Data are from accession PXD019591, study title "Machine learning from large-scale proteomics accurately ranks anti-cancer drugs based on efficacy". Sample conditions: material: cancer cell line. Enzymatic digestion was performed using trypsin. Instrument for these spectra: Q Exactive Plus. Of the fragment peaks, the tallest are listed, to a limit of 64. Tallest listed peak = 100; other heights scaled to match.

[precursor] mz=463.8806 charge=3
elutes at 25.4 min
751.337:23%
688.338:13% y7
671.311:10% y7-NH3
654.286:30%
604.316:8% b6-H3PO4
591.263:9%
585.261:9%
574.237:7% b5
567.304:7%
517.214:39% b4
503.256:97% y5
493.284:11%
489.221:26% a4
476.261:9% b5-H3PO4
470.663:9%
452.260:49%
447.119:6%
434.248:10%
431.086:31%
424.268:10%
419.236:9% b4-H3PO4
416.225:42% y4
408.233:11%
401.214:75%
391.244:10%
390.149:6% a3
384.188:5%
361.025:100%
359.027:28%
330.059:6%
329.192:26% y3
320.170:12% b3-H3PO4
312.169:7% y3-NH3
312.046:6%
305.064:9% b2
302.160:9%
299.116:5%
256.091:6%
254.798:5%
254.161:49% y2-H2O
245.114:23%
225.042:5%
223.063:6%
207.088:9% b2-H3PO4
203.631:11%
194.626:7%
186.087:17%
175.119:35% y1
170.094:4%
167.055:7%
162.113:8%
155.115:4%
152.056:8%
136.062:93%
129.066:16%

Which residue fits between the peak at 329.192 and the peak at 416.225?
Here the gap is 87.033, a match for serine (S) with its residue mass of 87.032.

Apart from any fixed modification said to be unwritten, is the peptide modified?
Yes: phosphorylation on S2.

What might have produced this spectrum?
HS[+79.9663]LVGQGQSSGPR (firm, 99%)

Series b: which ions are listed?
b2, b4 and b5.

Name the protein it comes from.
Filaggrin (FLG, P20930), residues 2222 to 2234.

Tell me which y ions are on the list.
y1, y3, y4, y5 and y7.

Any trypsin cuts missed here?
No missed cleavages.